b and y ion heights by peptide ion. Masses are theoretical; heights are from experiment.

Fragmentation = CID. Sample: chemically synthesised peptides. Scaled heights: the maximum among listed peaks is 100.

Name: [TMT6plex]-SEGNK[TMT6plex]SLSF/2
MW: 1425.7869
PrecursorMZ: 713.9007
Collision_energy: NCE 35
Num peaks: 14
317.202 8 b(1)+
446.245 24 b(2)+
487.787 25 b(5)++
503.266 3 b(3)+
531.303 63 b(6)++
587.845 92 b(7)++
617.309 26 b(4)+
631.361 100 b(8)++
810.492 9 y(5)+
924.535 5 y(6)+
974.567 2 b(5)+
981.557 39 y(7)+
1061.599 2 b(6)+
1110.599 12 y(8)+

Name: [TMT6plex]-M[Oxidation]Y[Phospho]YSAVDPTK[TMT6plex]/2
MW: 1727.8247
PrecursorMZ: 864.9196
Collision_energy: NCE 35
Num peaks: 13
376.276 8 y(1)+
377.206 2 b(1)+
477.323 2 y(2)+
574.376 100 y(3)+
689.403 8 y(4)+
783.299 7 b(3)+
788.472 3 y(5)+
941.368 1 b(5)+
946.541 2 y(7)+
1040.436 7 b(6)+
1109.604 1 y(8)+
1155.463 66 b(7)+
1352.634 1 y(9)+

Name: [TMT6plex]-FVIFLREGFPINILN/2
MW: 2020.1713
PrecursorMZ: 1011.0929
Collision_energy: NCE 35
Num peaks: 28
377.239 7 b(1)+
476.307 11 b(2)+
589.391 10 b(3)+
596.358 1 b(8)++
669.892 8 b(9)++
683.409 6 y(6)+
718.419 7 b(10)++
736.460 9 b(4)+
774.961 10 b(11)++
822.977 2 y(14)++
830.477 2 y(7)+
831.982 100 b(12)++
849.544 10 b(5)+
887.499 4 y(8)+
888.524 93 b(13)++
945.066 91 b(14)++
1134.687 7 b(7)+
1172.642 5 y(10)+
1191.709 7 b(8)+
1285.726 3 y(11)+
1338.777 37 b(9)+
1432.795 7 y(12)+
1435.830 1 b(10)+
1545.879 4 y(13)+
1548.914 6 b(11)+
1644.947 4 y(14)+
1662.957 3 b(12)+
1776.041 3 b(13)+

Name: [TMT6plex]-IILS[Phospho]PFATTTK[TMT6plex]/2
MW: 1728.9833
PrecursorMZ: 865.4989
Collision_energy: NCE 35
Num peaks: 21
343.254 21 b(1)+
376.276 14 y(1)+
456.338 16 b(2)+
477.323 5 y(2)+
569.422 15 b(3)+
578.371 9 y(3)+
581.291 1 y(8)++
637.833 6 y(9)++
679.419 14 y(4)+
694.375 1 y(10)++
736.421 5 b(4)+
750.456 12 y(5)+
833.474 61 b(5)+
897.524 3 y(6)+
980.542 3 b(6)+
994.577 100 y(7)+
1051.579 5 b(7)+
1161.575 4 y(8)+
1274.660 7 y(9)+
1354.722 4 b(10)+
1387.744 5 y(10)+

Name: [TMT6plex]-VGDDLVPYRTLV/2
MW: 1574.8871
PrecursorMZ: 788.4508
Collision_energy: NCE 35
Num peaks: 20
329.239 8 b(1)+
374.721 2 y(6)++
386.260 5 b(2)+
488.319 3 y(4)+
501.287 65 b(3)+
538.311 3 y(9)++
616.314 100 b(4)+
622.845 21 b(9)++
624.335 15 y(11)++
651.382 9 y(5)+
673.369 14 b(10)++
729.398 22 b(5)+
748.435 38 y(6)+
828.466 52 b(6)+
847.504 7 y(7)+
960.588 55 y(8)+
1075.615 33 y(9)+
1088.583 3 b(8)+
1190.642 2 y(10)+
1247.663 6 y(11)+

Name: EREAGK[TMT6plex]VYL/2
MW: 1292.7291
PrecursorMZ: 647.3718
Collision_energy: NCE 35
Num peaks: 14
286.151 3 b(2)+
295.165 2 y(2)+
415.194 7 b(3)+
440.279 4 y(6)++
450.759 6 b(6)++
486.231 9 b(4)+
500.293 11 b(7)++
543.252 2 b(5)+
581.825 47 b(8)++
582.851 100 y(8)++
751.492 2 y(4)+
808.513 7 y(5)+
879.550 9 y(6)+
1008.593 11 y(7)+

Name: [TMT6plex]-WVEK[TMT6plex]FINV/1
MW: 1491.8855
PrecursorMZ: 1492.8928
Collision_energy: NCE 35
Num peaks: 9
515.318 5 b(2)+
644.361 12 b(3)+
849.540 17 y(5)+
978.582 10 y(6)+
1001.618 41 b(4)+
1077.651 14 y(7)+
1148.687 91 b(5)+
1261.771 85 b(6)+
1375.814 100 b(7)+

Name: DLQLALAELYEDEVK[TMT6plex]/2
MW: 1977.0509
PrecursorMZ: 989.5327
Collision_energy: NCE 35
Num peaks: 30
376.276 100 y(1)+
470.261 4 b(4)+
475.344 21 y(2)+
541.298 4 b(5)+
562.805 4 y(7)++
604.387 66 y(3)+
627.327 22 y(8)++
654.382 8 b(6)+
662.845 5 y(9)++
719.414 34 y(4)+
725.419 1 b(7)+
754.906 4 y(11)++
811.448 4 y(12)++
848.456 37 y(5)+
854.462 8 b(8)+
875.477 55 y(13)++
932.019 11 y(14)++
967.546 84 b(9)+
1011.520 49 y(6)+
1124.604 36 y(7)+
1253.646 42 y(8)+
1259.652 4 b(11)+
1324.683 54 y(9)+
1374.679 11 b(12)+
1437.767 24 y(10)+
1503.721 3 b(13)+
1508.805 21 y(11)+
1602.790 36 b(14)+
1621.889 12 y(12)+
1749.947 25 y(13)+

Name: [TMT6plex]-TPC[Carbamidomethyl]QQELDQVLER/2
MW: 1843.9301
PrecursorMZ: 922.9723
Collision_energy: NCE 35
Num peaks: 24
304.162 2 y(2)+
331.218 22 b(1)+
417.246 5 y(3)+
516.314 3 y(4)+
588.301 4 b(3)+
644.373 80 y(5)+
709.341 2 y(11)++
716.360 7 b(4)+
757.867 22 y(12)++
759.400 12 y(6)+
844.418 12 b(5)+
872.484 21 y(7)+
973.461 20 b(6)+
1001.526 10 y(8)+
1086.545 10 b(7)+
1129.585 9 y(9)+
1201.572 100 b(8)+
1257.643 7 y(10)+
1329.631 9 b(9)+
1417.674 5 y(11)+
1428.699 11 b(10)+
1514.727 95 y(12)+
1541.783 4 b(11)+
1670.826 17 b(12)+